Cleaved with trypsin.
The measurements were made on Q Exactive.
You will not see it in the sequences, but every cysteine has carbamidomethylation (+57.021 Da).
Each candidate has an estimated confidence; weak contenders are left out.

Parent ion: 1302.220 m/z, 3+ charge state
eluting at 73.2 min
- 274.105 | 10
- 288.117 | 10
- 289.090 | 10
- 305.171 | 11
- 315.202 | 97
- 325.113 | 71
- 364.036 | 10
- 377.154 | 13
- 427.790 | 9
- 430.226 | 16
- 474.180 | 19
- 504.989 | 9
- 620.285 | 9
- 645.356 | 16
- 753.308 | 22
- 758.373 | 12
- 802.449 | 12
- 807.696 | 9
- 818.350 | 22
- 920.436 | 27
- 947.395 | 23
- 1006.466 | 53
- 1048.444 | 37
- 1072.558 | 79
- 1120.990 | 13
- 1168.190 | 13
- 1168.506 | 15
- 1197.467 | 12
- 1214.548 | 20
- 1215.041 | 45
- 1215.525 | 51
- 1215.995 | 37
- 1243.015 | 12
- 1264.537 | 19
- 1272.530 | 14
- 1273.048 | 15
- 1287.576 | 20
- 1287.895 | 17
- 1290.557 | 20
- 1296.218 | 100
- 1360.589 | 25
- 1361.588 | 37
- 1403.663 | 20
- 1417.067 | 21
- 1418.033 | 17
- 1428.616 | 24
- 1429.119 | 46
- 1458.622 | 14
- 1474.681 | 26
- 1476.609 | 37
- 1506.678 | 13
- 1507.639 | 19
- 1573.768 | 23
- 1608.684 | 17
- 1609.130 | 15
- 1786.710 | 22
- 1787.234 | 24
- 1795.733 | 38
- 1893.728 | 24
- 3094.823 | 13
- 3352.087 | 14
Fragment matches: [(315.202, "y3"), (430.226, "y4"), (645.356, "y6"), (1072.558, "y11"), (1403.663, "y14"), (1474.681, "y15"), (1573.768, "y16"), (920.436, "y18^2"), (1006.466, "y20^2"), (1120.990, "y22^2"), (1215.041, "y24^2"), (1272.530, "y25^2"), (1429.119, "y28^2"), (1608.684, "y31^2"), (274.105, "b3"), (474.180, "b5"), (818.350, "b8"), (947.395, "b9"), (1048.444, "b10"), (1361.588, "b13"), (1476.609, "b14"), (1893.728, "b18"), (1215.995, "b23^2"), (1417.067, "b27^2"), (1795.733, "b35^2"), (1215.525, "b12-NH3"), (1786.710, "b35-H2O^2"), (1787.234, "b35-NH3^2"), (1296.218, "p-H2O^3"), (288.117, "internal ASE")]
Potential peptides:
1. DASEASKEETPSEN[Deamidated]GMNN[Deamidated]GDHEVASEDGPSSVSKDPAK (strong)
Modifications: deamidation on N14 and deamidation on N18
Calculated monoisotopic mass: 3903.6348 Da
Explained intensity: 66%
Observed mass: 3903.638 Da
Residues the ladder does not order: D1-S3, E4-A5, S6-K7, P11-E13, G15-M16, N17-N18, G19-D20, H21-E22, S25-D27, G28-V32, S33-K34, P36-K38